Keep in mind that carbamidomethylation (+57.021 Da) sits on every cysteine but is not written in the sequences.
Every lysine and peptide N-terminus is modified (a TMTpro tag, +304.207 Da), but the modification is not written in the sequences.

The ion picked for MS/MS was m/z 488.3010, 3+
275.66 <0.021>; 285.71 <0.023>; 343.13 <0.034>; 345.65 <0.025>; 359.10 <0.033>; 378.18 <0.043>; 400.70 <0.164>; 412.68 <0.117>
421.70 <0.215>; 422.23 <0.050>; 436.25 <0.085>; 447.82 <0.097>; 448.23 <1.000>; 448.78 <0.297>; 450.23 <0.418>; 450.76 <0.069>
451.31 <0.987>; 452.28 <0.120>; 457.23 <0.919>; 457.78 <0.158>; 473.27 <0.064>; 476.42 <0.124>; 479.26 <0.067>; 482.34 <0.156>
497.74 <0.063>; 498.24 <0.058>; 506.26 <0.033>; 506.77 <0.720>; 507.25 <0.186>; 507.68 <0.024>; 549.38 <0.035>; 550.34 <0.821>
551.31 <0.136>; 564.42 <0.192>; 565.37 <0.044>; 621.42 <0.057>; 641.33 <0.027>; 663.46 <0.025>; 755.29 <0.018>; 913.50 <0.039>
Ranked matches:
  PAPANSAVK 0.90
  VGHSDVLK 0.05
More than one peptide fits the precursor and some of the fragments.
Modifications: only the fixed ones | Formula: C53[13C]14H113N13[15N]4O18 | Precursor error: +0.8 ppm | Bond coverage: 6 of 8
Labelled peaks (top candidate): b7-18^2+ 448.23, y1 451.31, b7^2+ 457.23, y2 550.34, b8^2+ 506.77, b6^2+ 421.70, parent-18^3+ 482.34, y2 M+1 551.31, y1 M+1 452.28, b6-18^2+ 412.68, b2 473.27, b8-18^2+ 497.74, y3 621.42, b5^2+ 378.18, b7 913.50, b4 641.33, y2^2+ 275.66, b5 755.29

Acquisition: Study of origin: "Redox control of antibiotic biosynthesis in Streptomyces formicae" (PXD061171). Organism: Streptomyces formicae. Conditions of this sample: material: whole-cell biomass; medium: SFM agar; time: 5 days growth. Protease for the digest: trypsin. Spectra were acquired by CID fragmentation; the instrument was Orbitrap Eclipse. Fragment m/z values are accurate only to about 0.5.